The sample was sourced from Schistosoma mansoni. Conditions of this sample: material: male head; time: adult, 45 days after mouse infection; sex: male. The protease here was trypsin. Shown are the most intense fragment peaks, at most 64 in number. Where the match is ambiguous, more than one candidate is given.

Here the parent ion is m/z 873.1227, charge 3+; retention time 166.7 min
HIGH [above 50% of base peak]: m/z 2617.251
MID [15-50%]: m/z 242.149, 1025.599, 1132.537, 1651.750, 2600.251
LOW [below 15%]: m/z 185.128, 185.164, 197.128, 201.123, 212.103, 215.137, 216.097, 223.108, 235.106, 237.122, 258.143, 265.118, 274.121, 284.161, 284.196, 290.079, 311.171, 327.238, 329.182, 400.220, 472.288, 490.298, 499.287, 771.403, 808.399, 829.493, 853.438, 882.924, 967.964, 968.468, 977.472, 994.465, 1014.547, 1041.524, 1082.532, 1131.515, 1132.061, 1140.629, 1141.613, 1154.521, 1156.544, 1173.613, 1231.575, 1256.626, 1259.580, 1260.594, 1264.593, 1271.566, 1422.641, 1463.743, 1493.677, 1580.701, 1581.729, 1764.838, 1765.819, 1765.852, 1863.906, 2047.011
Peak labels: y8 994.465, y9 1131.515, y11 1259.580, y12 1422.641, y13 1493.677, y14 1580.701, y15 1651.750, y16 1764.838, y16^2 882.924, y17 1863.906, y18^2 967.964, y22^2 1132.061, b2 185.128, b3 242.149, b6 499.287, b22-NH3^2 1041.524, int(SGA) 216.097, int(GLS) 258.143, int(LAV) 284.196, int(AGLS) 329.182, y18^2 isotope 968.468, y11 isotope 1260.594, y16 isotope 1765.852
Candidates:
1) LAGLSGALAVIASAYGAHGFRDEQDK (very likely)
PTMs: none | Theoretical neutral mass: 2616.3296 Da | Explained intensity: 35% | Taxon: Schistosoma mansoni | Precursor neutral mass: 2616.346 Da